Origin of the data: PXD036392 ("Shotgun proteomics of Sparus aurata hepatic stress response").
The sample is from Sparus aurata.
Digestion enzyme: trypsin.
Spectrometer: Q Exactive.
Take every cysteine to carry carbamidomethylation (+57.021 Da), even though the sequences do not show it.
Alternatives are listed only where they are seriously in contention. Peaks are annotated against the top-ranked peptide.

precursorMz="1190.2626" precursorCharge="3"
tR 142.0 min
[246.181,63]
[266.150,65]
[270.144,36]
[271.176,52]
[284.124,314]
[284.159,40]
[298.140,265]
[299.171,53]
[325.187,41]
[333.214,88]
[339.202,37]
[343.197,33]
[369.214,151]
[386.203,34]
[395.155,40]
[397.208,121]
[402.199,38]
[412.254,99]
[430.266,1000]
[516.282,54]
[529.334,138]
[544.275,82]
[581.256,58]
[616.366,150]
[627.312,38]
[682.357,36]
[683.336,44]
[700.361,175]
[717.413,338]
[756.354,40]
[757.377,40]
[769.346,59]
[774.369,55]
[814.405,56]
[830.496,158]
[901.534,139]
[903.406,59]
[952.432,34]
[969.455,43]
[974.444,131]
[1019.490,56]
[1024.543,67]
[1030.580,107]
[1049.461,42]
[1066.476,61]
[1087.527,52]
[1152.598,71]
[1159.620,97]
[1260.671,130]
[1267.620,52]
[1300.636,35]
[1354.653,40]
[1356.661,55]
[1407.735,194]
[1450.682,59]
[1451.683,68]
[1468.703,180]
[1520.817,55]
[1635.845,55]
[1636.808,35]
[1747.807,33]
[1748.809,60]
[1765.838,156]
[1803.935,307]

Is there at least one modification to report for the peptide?
The answer is no.

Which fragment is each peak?
246.18: y2 +VK, 333.21: y3 +S, 430.27: y4 +P, 529.33: y5 +V, 616.37: y6 +S, 717.41: y7 +T, 830.50: y8 +I, 901.53: y9 +A, 1030.58: y10 +E, 1159.62: y11 +E, 1260.67: y12 +T, 1407.74: y13 +F, 1520.82: y14 +I, 1635.85: y15 +D, 1803.94: y17 +PA, 299.17: b4, 386.20: b5 +S, 700.36: b8 +SNI, 757.38: b9 +G, 814.41: b10 +G, 1024.54: b12 +PL, 1152.60: b13 +Q, 1267.62: b14 +D, 1354.65: b15 +S, 1468.70: b16 +N, 1765.84: b19 +PAE, 412.25: y4-18, 682.36: b8-18, 683.34: b8-17, 1450.68: b16-18, 1451.68: b16-17, 1748.81: b19-17, 271.18: a4, 266.15: SVP-18 internal, 284.12: PAD internal, 284.16: SVP internal, 298.14: PAE internal, 325.19: IGGP internal, 339.20: PLQ internal, 397.21: PADI internal, 402.20: SSNI internal, 544.28: PADIF internal, 581.26: PAEPAD internal

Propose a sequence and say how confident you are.
1. AAGVSSNIGGPLQDSNPAEPADIFTEEAITSVPSVK | 0.99

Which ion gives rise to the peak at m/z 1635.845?
The ion observed at m/z 1635.845 is y15. It represents the last 15 residues (DIFTEEAITSVPSVK), charge 1+.

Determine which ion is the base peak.
m/z 430.266 represents y4, namely the last 4 residues (PSVK), charge 1+.